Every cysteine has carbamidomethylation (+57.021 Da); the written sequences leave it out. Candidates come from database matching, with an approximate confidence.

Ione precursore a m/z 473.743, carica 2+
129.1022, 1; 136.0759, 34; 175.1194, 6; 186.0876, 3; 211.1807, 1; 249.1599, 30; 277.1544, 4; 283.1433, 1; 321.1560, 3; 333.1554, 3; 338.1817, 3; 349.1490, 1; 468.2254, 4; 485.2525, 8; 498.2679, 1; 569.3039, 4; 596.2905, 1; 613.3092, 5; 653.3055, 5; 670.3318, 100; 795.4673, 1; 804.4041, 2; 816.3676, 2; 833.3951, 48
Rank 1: LYGQFYR, probability 0.99
Calculated monoisotopic mass: 945.4709 Da
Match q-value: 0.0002
From protein: von Willebrand factor A domain-containing protein 8 (LOC113501696, A0A7E5WDE9)
Protein positions: 1127-1133
Taxon: Trichoplusia ni
Precursor neutral mass: 945.471 Da
Order not shown by the fragments: none
Interpreted peaks: y1+ at 175.12, y2+ at 338.18, y3+ at 485.25, y4+ at 613.31, y5+ at 670.33, y6+ at 833.40, b2+ at 277.15, y2-NH3+ at 321.16, y3-NH3+ at 468.23, y5-NH3+ at 653.31, y6-NH3+ at 816.37, a2+ at 249.16, internal GQ at 186.09, internal GQF at 333.16, internal YGQ at 349.15, immonium Y at 136.08

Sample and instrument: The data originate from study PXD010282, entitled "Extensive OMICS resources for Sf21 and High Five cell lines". The study's record names Spodoptera frugiperda and Trichoplusia ni. Sample conditions: strain: High Five; material: cells; extract: tryptic peptides, high pH reversed-phase prefractionated; method: MaxQuant Andromeda peak list, HCD FTMS. Peptides were produced with trypsin as the protease. Fragment m/z values are singly charged equivalents where a charge could be assigned, and as recorded otherwise.